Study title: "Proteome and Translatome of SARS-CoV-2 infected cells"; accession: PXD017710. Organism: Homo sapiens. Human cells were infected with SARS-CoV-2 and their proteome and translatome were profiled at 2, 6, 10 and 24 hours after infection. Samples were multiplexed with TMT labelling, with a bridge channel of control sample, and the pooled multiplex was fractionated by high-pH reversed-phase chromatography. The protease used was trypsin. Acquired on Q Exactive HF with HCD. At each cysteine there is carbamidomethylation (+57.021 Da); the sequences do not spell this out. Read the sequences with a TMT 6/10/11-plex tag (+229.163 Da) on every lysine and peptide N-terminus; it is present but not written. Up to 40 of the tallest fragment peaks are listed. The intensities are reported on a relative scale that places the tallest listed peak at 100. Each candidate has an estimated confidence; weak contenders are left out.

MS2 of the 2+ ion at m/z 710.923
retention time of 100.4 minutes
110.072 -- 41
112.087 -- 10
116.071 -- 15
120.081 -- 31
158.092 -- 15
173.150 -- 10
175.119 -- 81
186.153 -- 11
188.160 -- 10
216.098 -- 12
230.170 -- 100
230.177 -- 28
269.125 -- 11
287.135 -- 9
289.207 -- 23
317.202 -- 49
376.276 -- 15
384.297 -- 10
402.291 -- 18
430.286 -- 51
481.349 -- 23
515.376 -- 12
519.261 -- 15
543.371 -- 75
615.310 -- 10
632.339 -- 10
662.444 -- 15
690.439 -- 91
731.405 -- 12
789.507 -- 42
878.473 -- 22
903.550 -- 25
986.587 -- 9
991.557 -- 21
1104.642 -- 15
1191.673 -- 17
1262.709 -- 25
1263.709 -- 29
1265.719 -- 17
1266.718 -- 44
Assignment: SLLFVNTLER
P(correct): 0.99
Chemical formula: C62[13C]4H110N15[15N]O18
Matched intensity: 70%
Bonds covered: 7 of 9
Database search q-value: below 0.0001
Protein: Probable ATP-dependent RNA helicase DDX56 (DDX56, Q9NY93)
Taxon: Homo sapiens
Precursor neutral mass: 1419.831 Da
What each peak is:
- 230.170: whole tag
- 690.439: b4
- 175.119: y1
- 543.371: b3
- 430.286: b2
- 317.202: b1
- 789.507: b5
- 120.081: immonium F
- 903.550: b6
- 289.207: a1
- 878.473: y7
- 991.557: y8
- 402.291: a2
- 662.444: a4
- 1104.642: y9
- 158.092: y1-NH3
- 731.405: y6
- 515.376: a3
- 216.098: NT internal
- 615.310: y5-NH3
- 632.339: y5
- 112.087: immonium R-NH3
- 986.587: b7-H2O
- 287.135: y2-NH3